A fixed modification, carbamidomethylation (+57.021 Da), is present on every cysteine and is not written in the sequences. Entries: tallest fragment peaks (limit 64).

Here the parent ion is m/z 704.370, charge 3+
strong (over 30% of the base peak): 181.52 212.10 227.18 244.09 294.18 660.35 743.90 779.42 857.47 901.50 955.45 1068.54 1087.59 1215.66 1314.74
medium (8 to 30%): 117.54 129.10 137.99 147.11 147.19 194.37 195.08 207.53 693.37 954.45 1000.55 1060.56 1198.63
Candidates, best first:
#1 NPDAGVATAVQSVIQHQTFK (99%)
PTMs: none
Molecular formula: C92H147N27O30
Calculated monoisotopic mass: 2110.0807 Da
Share of listed intensity explained: 65%
Species: Toxoplasma gondii
Explained peaks:
m/z 129.10: y1-H2O
m/z 147.11: y1
m/z 195.08: b2-NH3
m/z 212.10: b2
m/z 244.09: internal-DAG
m/z 294.18: y2
m/z 660.35: y5
m/z 693.37: y12++
m/z 743.90: y13++
m/z 779.42: y14++
m/z 857.47: y16++
m/z 901.50: y7
m/z 1000.55: y8
m/z 1087.59: y9
m/z 1198.63: y10-NH3
m/z 1215.66: y10

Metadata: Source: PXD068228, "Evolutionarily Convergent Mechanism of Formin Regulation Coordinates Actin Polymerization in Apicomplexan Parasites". Source species: Toxoplasma gondii ME49. Sample conditions: strain: ME49; extract: in-gel tryptic digest. The protease used was trypsin. Acquisition was done on Orbitrap Eclipse.